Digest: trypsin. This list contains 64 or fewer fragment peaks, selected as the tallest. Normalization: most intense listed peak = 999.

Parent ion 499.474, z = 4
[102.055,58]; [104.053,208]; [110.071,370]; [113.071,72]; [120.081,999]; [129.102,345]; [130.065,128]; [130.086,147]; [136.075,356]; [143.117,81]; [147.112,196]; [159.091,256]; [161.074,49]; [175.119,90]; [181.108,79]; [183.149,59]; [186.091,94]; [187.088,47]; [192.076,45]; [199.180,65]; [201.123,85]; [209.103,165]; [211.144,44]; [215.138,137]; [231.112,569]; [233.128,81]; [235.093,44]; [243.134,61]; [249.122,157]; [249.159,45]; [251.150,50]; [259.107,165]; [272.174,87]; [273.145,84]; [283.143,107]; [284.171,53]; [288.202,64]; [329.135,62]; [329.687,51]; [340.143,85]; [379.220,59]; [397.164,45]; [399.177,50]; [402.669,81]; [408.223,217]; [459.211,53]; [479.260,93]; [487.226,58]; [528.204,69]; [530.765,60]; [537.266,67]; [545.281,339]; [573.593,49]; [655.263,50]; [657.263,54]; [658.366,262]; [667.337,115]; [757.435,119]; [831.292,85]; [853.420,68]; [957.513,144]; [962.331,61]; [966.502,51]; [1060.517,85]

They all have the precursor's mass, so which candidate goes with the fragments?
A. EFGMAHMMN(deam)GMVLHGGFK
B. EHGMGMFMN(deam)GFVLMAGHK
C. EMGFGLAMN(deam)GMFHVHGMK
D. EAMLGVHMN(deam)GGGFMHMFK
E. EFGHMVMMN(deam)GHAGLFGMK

Option A, EFGMAHMMN(deam)GMVLHGGFK. Matched fragment ions of the b and y series: 12 for A, 2 for B, 1 for C, 1 for D and 2 for E.

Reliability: very likely
Peak labels: 147.112: y(1) +K, 408.223: y(4) +GGF, 545.281: y(5) +H, 273.145: y(5) 2+, 658.366: y(6) +L, 329.687: y(6) 2+, 757.435: y(7) +V, 379.220: y(7) 2+, 1060.517: y(10) +N(deam)GM, 530.765: y(10) 2+, 487.226: y(13) 3+ +HMM, 573.593: y(16) 3+ +GMA, 129.102: y(1)-H2O, 130.086: y(1)-NH3, 259.107: b(2)-H2O, 655.263: b(6)-H2O, 102.055: a(1), 249.122: a(2), 181.108: internal-AH-CO, 209.103: internal-AH, 251.150: internal-LH, 340.143: internal-MAH, 397.164: internal-GMAH, 399.177: internal-HGGF, 104.053: M immonium, 110.071: H immonium, 120.081: F immonium